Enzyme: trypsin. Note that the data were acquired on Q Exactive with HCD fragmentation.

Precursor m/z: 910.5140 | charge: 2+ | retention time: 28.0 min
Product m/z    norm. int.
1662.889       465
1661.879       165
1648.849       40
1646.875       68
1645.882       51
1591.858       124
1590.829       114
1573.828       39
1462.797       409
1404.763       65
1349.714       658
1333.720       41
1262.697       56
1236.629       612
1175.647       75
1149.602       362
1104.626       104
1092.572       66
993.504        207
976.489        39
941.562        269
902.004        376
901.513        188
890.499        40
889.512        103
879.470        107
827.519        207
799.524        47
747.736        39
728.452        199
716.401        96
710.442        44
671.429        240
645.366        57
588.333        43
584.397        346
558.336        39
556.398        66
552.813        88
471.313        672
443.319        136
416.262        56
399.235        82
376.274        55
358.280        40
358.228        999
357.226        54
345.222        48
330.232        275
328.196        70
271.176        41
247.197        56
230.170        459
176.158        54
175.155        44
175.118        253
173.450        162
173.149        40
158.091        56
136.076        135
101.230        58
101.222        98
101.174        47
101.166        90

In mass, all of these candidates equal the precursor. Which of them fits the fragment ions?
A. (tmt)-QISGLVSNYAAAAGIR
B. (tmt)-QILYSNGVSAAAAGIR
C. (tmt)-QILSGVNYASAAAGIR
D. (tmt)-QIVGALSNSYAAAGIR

The answer is C. Compare the matched b and y ions: 16 for A, 16 for B, 26 for C and 12 for D.

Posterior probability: 99%
Fragment ions: 175.118 (y1); 345.222 (y3); 416.262 (y4); 558.336 (y6); 645.366 (y7); 716.401 (y8); 879.470 (y9); 993.504 (y10); 1092.572 (y11); 1149.602 (y12); 1236.629 (y13); 1349.714 (y14); 1462.797 (y15); 358.228 (b1); 471.313 (b2); 584.397 (b3); 671.429 (b4); 728.452 (b5); 827.519 (b6); 941.562 (b7); 1104.626 (b8); 1175.647 (b9); 1262.697 (b10); 1333.720 (b11); 1404.763 (b12); 1645.882 (b15); 158.091 (y1-NH3); 271.176 (y2-NH3); 328.196 (y3-NH3); 399.235 (y4-NH3); 976.489 (y10-NH3); 710.442 (b5-H2O); 330.232 (a1); 443.319 (a2); 556.398 (a3); 799.524 (a6); 901.513 (p-H2O²⁺); 902.004 (p-NH3²⁺); 136.076 (imm(Y)); 230.170 (whole tag); 1646.875 (b15 isotope)